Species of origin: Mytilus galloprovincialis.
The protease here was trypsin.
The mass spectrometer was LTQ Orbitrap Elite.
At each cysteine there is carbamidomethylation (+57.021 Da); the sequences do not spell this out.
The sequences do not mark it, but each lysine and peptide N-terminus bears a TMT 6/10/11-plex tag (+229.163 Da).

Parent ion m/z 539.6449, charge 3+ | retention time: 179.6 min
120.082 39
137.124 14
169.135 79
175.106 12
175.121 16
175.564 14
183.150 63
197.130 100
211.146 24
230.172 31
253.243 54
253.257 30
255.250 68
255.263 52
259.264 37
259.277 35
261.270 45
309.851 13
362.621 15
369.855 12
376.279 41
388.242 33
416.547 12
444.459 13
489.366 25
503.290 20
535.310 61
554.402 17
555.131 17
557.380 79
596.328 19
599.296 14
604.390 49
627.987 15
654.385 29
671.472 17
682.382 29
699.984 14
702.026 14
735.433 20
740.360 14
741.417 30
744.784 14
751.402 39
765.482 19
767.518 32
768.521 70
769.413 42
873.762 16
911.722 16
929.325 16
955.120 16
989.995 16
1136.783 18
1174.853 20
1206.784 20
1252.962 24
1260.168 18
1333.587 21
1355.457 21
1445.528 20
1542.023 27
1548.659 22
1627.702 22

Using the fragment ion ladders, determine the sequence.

The precursor, m/z 539.6449 with charge state 3+, has neutral mass 1615.913 Da.

y series, read from the C-terminus, beginning at water plus a proton (19.018):
y1 376.279: +357.261 = K(+229.16)
y2 489.366: +113.087 = L/I
y3 604.390: +115.024 = D
y4 735.433: +131.043 = M
From the last y ion up to MH+: 881.49 = a stretch that the mass alone does not identify

b-ion series, N-terminus onward, starting at 1.007 (a proton):
b2 388.242: +387.235 = a gap consistent with A + S, or G + T, after taking off the terminal +229.16
b3 535.310: +147.068 = F
b4 682.382: +147.072 = F
b5 769.413: +87.031 = S

The complement of y 735.433 lies 113.08 from b 769.413: L/I

Partial sequence: <387.235>FFSLMDLK. I and L are not distinguished.

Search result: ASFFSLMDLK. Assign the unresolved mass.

The gap of 387.235 is (tmt)-AS, calculated 387.232.
Total: 1615.905 Da calculated, 1615.913 Da from the precursor.

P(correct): 0.99
Peak annotations:
imm(F)	120.082
intact tag	230.172
y1	376.279
b2	388.242
y2	489.366
b3	535.310
y3	604.390
a4	654.385
b4	682.382
y4	735.433
a5	741.417
b5-H2O	751.402
b5	769.413